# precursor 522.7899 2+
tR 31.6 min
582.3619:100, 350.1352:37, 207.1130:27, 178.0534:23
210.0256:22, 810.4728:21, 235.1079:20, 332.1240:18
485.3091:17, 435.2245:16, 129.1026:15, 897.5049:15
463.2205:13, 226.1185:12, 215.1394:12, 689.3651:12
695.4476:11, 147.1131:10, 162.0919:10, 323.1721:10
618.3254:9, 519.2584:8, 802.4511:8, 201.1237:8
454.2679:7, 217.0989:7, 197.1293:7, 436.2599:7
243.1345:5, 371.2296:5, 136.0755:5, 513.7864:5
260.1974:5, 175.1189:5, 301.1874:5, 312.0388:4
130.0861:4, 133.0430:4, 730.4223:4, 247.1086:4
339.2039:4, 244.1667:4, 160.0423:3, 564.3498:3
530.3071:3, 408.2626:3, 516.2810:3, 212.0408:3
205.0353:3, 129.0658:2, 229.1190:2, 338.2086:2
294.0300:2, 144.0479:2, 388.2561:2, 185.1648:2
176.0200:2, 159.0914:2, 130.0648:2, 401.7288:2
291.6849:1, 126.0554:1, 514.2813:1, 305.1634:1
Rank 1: FSDLPPQLK
Conf.: 0.99
PTMs: none; Molecular formula: C49H77N11O14; Calculated mass: 1043.5651 Da; Error: +0.1 ppm; Explained intensity: 66%; Cleavages seen: 8 of 8; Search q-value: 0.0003; From protein: Uncharacterized protein (DDB_G0279045, Q54XC5); Residues: 170-178; Order not shown by the fragments: none
Peak annotations: 582.3619 -> y(5), 350.1352 -> b(3), 207.1130 -> a(2), 810.4728 -> y(7), 235.1079 -> b(2), 332.1240 -> b(3)-H2O, 485.3091 -> y(4), 435.2245 -> a(4), 129.1026 -> y(1)-H2O, 897.5049 -> y(8), 463.2205 -> b(4), 226.1185 -> internal PQ, 695.4476 -> y(6), 147.1131 -> y(1), 323.1721 -> internal PPQ, 201.1237 -> internal DL-CO, 217.0989 -> b(2)-H2O, 371.2296 -> y(3)-NH3, 513.7864 -> precursor-H2O^2, 260.1974 -> y(2), 130.0861 -> y(1)-NH3, 339.2039 -> internal PQL, 229.1190 -> internal DL, 388.2561 -> y(3), 291.6849 -> y(5)^2, 514.2813 -> precursor-NH3^2

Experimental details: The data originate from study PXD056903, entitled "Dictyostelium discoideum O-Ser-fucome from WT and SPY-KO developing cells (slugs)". The sample originates from Dictyostelium discoideum. O-fucosylated proteins of Dictyostelium discoideum slugs were captured by immunoprecipitation with anti-O-Ser-fucose antibodies. Wild-type AX3 was compared with a spy knockout lacking the O-fucosyltransferase, using three biological replicates with three technical replicates each. The proteins underwent trypsin digestion. These are HCD spectra acquired on Q Exactive Plus.